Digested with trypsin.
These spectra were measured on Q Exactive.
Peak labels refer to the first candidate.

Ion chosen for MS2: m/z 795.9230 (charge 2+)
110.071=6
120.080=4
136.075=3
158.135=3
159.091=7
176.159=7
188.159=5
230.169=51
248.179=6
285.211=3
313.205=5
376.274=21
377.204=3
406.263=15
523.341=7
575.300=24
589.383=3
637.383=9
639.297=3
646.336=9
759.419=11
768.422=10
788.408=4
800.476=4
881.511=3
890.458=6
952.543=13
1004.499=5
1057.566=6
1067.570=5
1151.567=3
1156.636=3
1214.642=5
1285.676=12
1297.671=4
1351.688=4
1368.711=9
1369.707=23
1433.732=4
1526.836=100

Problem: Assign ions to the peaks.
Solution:
- y1 +K[TMT6plex], 376.274
- y2 +F, 523.341
- y3 +N, 637.383
- y4 +M, 768.422
- y5 +I, 881.511
- y6 +A, 952.543
- y7 +D, 1067.570
- y8 +F, 1214.642
- b1 +[TMT6plex]-M[Oxidation], 377.204
- b3 +FD, 639.297
- b3-64, 575.300
- b4-64, 646.336
- b5-64, 759.419
- b6-64, 890.458
- b7-64, 1004.499
- b8-64, 1151.567
- immonium F, 120.080
- cleaved tag, 230.169

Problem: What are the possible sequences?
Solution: [TMT6plex]-M[Oxidation]FDAIMNFK[TMT6plex]
Confidence: 0.99
Alternative assignments: nothing close

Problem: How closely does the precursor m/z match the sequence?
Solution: The calculated m/z equals 795.9249; accordingly, the error equals -2.3 ppm.